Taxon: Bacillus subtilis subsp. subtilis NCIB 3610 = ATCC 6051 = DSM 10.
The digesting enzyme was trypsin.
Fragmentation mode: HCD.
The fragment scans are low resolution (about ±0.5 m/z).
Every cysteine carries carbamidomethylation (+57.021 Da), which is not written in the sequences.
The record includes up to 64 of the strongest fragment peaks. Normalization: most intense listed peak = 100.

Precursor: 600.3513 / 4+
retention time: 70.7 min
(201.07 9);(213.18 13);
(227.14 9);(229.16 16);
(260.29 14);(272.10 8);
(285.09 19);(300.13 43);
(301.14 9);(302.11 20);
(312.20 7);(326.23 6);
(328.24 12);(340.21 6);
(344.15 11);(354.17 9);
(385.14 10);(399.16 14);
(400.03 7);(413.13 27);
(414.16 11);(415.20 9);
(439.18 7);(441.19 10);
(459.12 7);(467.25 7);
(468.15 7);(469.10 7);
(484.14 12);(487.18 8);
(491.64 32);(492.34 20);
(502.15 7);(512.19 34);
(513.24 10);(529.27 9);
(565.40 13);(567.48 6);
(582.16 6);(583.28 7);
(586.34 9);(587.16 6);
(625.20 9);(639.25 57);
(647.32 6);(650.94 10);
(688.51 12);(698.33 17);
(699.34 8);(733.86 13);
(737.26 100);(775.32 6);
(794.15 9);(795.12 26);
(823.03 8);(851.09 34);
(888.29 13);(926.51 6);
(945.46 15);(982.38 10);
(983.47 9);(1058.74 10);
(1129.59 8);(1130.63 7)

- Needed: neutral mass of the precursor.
  The expression (m/z − 1.00728) × 4 evaluates to 2397.376 Da.

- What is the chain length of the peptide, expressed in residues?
  The peptide has 21 residues.

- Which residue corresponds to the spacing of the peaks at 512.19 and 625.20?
  A residue mass of 113.08, that of leucine or isoleucine (L/I), matches the observed gap of 113.01.

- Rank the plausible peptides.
  LADLVLWDPVFFGVKPELVLK (very high)

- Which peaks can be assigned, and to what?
  698.33,y6
1129.59,y10
565.40,y10++
639.25,y11++
688.51,y12++
300.13,b3
413.13,b4
512.19,b5
625.20,b6
926.51,b8
851.09,b15++
583.28,y5-H2O
272.10,a3
385.14,a4
491.64,y13+++ or y9++
737.26,b13++ or y13++
513.24,b5 isotope
699.34,y6 isotope

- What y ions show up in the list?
  y6, y10, y11 and y12.

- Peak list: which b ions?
  b3, b4, b5, b6, b8 and b15.

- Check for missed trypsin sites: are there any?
  No.

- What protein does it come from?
  Urease subunit alpha (ureC, P77837), residues 431 to 451.